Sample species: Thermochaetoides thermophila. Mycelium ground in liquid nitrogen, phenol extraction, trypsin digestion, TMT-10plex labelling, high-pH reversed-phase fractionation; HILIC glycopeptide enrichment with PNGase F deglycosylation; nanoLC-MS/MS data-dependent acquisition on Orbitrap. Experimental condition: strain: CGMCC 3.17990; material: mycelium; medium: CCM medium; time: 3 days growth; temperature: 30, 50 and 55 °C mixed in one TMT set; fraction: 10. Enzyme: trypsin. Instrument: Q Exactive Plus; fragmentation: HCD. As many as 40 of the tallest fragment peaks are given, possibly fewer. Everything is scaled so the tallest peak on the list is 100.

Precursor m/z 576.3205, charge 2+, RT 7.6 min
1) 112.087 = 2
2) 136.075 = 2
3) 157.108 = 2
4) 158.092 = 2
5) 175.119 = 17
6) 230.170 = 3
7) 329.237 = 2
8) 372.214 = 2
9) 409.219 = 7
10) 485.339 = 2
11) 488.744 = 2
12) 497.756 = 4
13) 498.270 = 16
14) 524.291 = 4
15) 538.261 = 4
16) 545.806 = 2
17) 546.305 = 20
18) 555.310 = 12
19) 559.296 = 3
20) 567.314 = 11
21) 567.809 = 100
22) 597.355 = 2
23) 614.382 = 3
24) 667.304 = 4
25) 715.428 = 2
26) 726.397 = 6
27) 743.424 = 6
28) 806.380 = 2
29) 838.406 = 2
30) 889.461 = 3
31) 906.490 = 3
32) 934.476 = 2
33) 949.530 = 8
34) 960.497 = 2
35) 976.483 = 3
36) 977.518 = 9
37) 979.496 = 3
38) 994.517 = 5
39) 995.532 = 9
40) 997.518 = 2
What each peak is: 175.119 -> y1 +R; 409.219 -> y3 +YA; 538.261 -> y4 +E; 667.304 -> y5 +E; 329.237 -> b1 +[TMT6plex]-V; 485.339 -> b2 +R; 614.382 -> b3 +E; 743.424 -> b4 +E; 372.214 -> b4(2+); 906.490 -> b5 +Y; 977.518 -> b6 +A; 157.108 -> y1-H2O; 158.092 -> y1-NH3; 806.380 -> y6-NH3; 597.355 -> b3-NH3; 726.397 -> b4-NH3; 889.461 -> b5-NH3; 960.497 -> b6-NH3; 715.428 -> a4; 949.530 -> a6; 567.314 -> precursor-H2O(2+); 567.809 -> precursor-NH3(2+); 112.087 -> imm. R-NH3; 136.075 -> imm. Y; 230.170 -> cleaved tag
Call: [TMT6plex]-VREEYAR
ID confidence: very high, 99%
Chemical formula: C47[13C]4H83N14[15N]O15 | Explained intensity: 70% | Bonds covered: 6 of 6 | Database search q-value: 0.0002 | Protein: Dienelactone hydrolase domain-containing protein (CTHT_0013300, G0S1E4) | Location: 322-328 | Taxon: Chaetomium thermophilum | Measured neutral mass: 1150.626 Da | Residues the ladder does not order: none